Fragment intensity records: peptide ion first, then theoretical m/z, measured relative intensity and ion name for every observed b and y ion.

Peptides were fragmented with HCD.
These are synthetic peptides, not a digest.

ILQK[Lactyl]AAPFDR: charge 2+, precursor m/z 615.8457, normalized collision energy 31
175.12 | 418 [y1]
227.18 | 342 [b2]
290.15 | 36 [y2]
303.16 | 26 [y5^2]
355.23 | 237 [b3]
437.21 | 29 [y3]
438.73 | 49 [y7^2]
502.76 | 170 [y8^2]
534.27 | 797 [y4]
555.35 | 75 [b4]
559.30 | 26 [y9^2]
605.30 | 556 [y5]
626.39 | 27 [b5]
676.34 | 1000 [y6]
697.42 | 13 [b6]
876.46 | 739 [y7]
1004.52 | 502 [y8]
1117.60 | 69 [y9]

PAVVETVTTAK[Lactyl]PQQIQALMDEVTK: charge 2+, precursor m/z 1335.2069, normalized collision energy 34
147.11 | 97 [y1]
169.10 | 370 [b2]
248.16 | 83 [y2]
268.17 | 592 [b3]
347.23 | 57 [y3]
367.23 | 296 [b4]
476.27 | 63 [y4]
496.28 | 297 [b5]
591.30 | 88 [y5]
597.32 | 306 [b6]
696.39 | 117 [b7]
702.36 | 40 [y12^2]
722.34 | 167 [y6]
797.44 | 73 [b8]
835.42 | 141 [y7]
886.47 | 52 [y15^2]
906.46 | 242 [y8]
987.51 | 61 [y17^2]
1034.52 | 158 [y9]
1147.60 | 127 [y10]
1169.64 | 51 [b11]
1275.66 | 86 [y11]
1403.72 | 39 [y12]
1500.77 | 1000 [y13]
1700.89 | 204 [y14]
1771.93 | 58 [y15]
1872.97 | 62 [y16]
1974.02 | 93 [y17]

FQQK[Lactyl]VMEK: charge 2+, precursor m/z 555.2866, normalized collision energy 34
147.11 | 684 [y1]
276.13 | 605 [b2]
276.16 | 308 [y2]
404.19 | 85 [b3]
407.20 | 641 [y3]
506.26 | 524 [y4]
604.31 | 68 [b4]
706.38 | 460 [y5]
834.44 | 1000 [y6]
962.50 | 158 [y7]
963.46 | 68 [b7]

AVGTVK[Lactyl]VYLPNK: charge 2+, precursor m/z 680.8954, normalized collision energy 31
147.11 | 136 [y1]
171.11 | 435 [b2]
228.13 | 84 [b3]
261.16 | 169 [y2]
329.18 | 149 [b4]
358.21 | 1000 [y3]
428.25 | 31 [b5]
467.27 | 70 [y7^2]
471.29 | 315 [y4]
516.81 | 18 [y8^2]
634.36 | 220 [y5]
645.38 | 16 [y11^2]
727.43 | 6 [b7]
733.42 | 309 [y6]
890.50 | 74 [b8]
933.54 | 273 [y7]
1032.61 | 228 [y8]
1133.66 | 31 [y9]
1190.68 | 201 [y10]

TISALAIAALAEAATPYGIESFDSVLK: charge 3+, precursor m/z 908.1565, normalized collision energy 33
147.11 | 205 [y1]
215.14 | 375 [b2]
260.20 | 96 [y2]
302.17 | 72 [b3]
373.21 | 113 [b4]
446.30 | 112 [y4]
486.29 | 50 [b5]
557.33 | 135 [b6]
561.32 | 58 [y5]
670.41 | 60 [b7]
677.85 | 131 [y12^2]
708.39 | 83 [y6]
728.37 | 37 [y13^2]
741.45 | 80 [b8]
795.42 | 271 [y7]
812.49 | 143 [b9]
863.93 | 78 [y16^2]
899.45 | 30 [y17^2]
924.47 | 256 [y8]
925.57 | 63 [b10]
1037.55 | 118 [y9]
1094.57 | 412 [y10]
1257.64 | 180 [y11]
1354.69 | 1000 [y12]
1455.74 | 165 [y13]
1526.77 | 104 [y14]
1597.81 | 50 [y15]

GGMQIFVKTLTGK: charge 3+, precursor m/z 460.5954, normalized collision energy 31
115.05 | 169 [b2]
147.11 | 444 [y1]
153.09 | 11 [y3^2]
204.13 | 641 [y2]
209.64 | 12 [y4^2]
246.09 | 9 [b3]
305.18 | 761 [y3]
324.21 | 53 [y6^2]
373.74 | 13 [y7^2]
418.27 | 371 [y4]
447.28 | 63 [y8^2]
503.82 | 47 [y9^2]
519.31 | 1000 [y5]
633.37 | 155 [y11^2]
634.30 | 2 [b6]
647.41 | 65 [y6]
746.48 | 60 [y7]
893.55 | 24 [y8]
1006.63 | 33 [y9]